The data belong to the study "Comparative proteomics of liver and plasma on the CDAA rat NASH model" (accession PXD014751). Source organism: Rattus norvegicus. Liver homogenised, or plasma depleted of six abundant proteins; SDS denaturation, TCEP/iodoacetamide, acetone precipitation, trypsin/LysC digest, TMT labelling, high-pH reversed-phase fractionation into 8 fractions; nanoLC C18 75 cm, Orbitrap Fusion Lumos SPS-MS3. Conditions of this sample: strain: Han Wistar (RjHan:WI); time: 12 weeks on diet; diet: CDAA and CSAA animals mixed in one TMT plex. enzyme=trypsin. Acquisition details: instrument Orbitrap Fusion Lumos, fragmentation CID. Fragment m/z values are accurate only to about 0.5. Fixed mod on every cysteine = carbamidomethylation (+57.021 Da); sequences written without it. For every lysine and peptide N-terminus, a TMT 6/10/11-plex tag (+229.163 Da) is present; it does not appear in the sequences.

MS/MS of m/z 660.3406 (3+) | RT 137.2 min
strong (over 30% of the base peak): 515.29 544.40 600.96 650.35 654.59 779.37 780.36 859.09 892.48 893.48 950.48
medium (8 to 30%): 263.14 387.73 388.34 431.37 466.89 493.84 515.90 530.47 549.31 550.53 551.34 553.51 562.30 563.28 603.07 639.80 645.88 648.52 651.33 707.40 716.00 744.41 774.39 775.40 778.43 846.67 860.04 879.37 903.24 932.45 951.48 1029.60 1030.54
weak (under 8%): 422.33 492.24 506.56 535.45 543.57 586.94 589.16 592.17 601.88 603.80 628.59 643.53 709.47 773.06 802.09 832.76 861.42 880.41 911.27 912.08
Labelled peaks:
- y4+, 492.24
- y5+, 549.31
- y7+, 779.37
- y8+, 892.48
- y9+, 1029.60
- y9++, 515.29
- y16++, 802.09
- b5+, 707.40
- b6+, 778.43
- b7+, 879.37
- b8+, 950.48
- b9++, 544.40
- b10++, 600.96
- b12++, 716.00
- b13++, 744.41
- b14++, 773.06
- b15++, 846.67
- b16++, 903.24
- b7-H2O+, 861.42
- b8-H2O+, 932.45
- b8-H2O++, 466.89
- y6+ or b4+, 650.35
- parent-H2O+++, 654.59
- y7+ iso1, 780.36
- b7+ iso1, 880.41
- y8+ iso1, 893.48
- b8+ iso1, 951.48
- y9+ iso1, 1030.54
Top hit: FTGDGATAHLETGGFIR
Confidence: 99%
Next best: n/a
PTMs: only the fixed ones
Formula: C85[13C]4H136N23[15N]O27
Monoisotopic mass: 1978.0111 Da
Mass error: -5.6 ppm
Intensity explained: 63%